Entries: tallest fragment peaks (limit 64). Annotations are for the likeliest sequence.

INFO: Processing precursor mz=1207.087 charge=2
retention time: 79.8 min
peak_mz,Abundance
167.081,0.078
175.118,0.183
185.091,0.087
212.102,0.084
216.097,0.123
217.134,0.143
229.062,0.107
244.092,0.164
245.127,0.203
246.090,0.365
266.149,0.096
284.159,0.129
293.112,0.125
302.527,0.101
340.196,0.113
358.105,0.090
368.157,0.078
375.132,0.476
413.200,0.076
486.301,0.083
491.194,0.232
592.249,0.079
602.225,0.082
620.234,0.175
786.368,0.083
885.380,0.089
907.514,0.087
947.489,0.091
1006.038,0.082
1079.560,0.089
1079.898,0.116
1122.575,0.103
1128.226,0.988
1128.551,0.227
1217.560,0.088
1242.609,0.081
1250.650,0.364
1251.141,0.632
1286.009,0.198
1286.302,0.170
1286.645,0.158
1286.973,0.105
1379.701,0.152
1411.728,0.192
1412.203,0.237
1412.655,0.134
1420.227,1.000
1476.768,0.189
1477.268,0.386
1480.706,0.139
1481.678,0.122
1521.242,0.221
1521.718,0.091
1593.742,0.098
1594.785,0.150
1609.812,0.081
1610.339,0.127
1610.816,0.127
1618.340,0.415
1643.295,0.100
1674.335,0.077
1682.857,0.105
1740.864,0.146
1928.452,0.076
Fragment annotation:
b2: 216.097
b13: 1480.706
Assignment: NTEISFQLGVEFDEVTADDRK
Reliability: weak, 60%
Lower-ranked matches: WM[Oxidation]QLGAFYPFSRNHNTIGTR via the M+1 peak [very weak, 15%]
More than one sequence is compatible with the scan.
Precursor neutral mass: 2412.159 Da

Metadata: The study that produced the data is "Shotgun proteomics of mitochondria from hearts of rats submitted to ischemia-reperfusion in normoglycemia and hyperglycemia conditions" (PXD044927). Sample from Rattus norvegicus. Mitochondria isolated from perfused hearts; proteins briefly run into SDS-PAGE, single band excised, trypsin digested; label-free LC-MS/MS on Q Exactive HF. The sample: material: cardiac mitochondria; treatment: ex vivo ischemia-reperfusion; medium: hyperglycemic Krebs-Henseleit buffer. Protease: trypsin. Instrument | Q Exactive HF.